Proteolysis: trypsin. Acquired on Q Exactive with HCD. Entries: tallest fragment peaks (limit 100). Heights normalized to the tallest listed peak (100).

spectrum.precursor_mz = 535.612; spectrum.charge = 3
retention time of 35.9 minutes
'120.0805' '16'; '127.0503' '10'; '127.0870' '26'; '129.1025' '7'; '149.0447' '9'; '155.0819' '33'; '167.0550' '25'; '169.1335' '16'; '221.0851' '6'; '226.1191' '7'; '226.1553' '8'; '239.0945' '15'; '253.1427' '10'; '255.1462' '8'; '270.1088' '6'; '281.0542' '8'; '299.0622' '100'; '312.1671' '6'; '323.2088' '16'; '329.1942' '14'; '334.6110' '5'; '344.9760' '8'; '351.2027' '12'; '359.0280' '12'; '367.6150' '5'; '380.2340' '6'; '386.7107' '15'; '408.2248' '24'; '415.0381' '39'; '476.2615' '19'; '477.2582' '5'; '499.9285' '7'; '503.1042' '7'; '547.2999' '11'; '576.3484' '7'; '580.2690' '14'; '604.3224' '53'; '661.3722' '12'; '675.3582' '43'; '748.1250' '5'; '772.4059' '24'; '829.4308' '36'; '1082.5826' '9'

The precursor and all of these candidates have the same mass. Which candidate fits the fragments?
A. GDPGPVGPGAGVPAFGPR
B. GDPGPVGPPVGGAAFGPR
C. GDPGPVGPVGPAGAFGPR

Answer: C (GDPGPVGPVGPAGAFGPR).

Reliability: secure, 99%
Peak annotations: y3 = 329.1942, y4 = 476.2615, y5 = 547.2999, y6 = 604.3224, y7 = 675.3582, y8 = 772.4059, y8 2+ = 386.7107, y9 = 829.4308, y12 = 1082.5826, b3 = 270.1088, b7 = 580.2690, y2-NH3 = 255.1462, y3-NH3 = 312.1671, GPA internal = 226.1191, PGPV internal = 351.2027, PGPVG internal = 408.2248, immonium F = 120.0805